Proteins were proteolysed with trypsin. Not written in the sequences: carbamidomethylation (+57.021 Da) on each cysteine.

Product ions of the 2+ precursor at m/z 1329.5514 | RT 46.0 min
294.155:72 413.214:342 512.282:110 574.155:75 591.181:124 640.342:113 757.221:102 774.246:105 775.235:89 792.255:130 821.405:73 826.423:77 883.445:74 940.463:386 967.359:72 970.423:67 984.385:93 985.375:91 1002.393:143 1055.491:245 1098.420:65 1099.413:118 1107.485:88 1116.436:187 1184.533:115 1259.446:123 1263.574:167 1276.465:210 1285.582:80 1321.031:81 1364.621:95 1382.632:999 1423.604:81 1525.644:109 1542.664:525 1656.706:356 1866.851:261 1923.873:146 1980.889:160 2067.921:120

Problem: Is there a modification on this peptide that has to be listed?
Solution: No modification to report.

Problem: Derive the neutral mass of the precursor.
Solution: 2657.088 Da, where the mass equals 2 times (m/z − 1.00728).

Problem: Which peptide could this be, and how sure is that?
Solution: SGCNGDSGGPLNCPTEDGGWQVHGVT, confident, 99%

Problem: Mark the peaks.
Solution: y13+ 1382.632; y14+ 1542.664; y9+ 940.463; y15+ 1656.706; y4+ 413.214; y17+ 1866.851; y10+ 1055.491; b13+ 1276.465; b12+ 1116.436; y19+ 1980.889; y18+ 1923.873; b11+ 1002.393; b9+ 792.255; b6+ 591.181; b13-NH3+ 1259.446; y20+ 2067.921; b12-NH3+ 1099.413; y11+ 1184.533; y6+ 640.342; y5+ 512.282; y14-NH3+ 1525.644; b9-H2O+ 774.246; y13-H2O+ 1364.621; b11-H2O+ 984.385; b11-NH3+ 985.375; b9-NH3+ 775.235; prec-NH3++ 1321.031; y12+ 1285.582; y7+ 826.423; b6-NH3+ 574.155; y8+ 883.445; internal-VHG 294.155; b12-H2O+ 1098.420

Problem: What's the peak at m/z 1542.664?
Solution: What appears at m/z 1542.664 is y14+, namely the last 14 residues (CPTEDGGWQVHGVT), charge 1+.

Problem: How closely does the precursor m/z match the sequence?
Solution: theoretical_mz=1329.5508; error=+0.4 ppm.

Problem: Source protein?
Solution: Chymotrypsin-like elastase family member 3A (CELA3A, P09093, Homo sapiens), residues 211 to 236 (shared; other genes: 1).

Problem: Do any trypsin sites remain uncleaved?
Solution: It has none.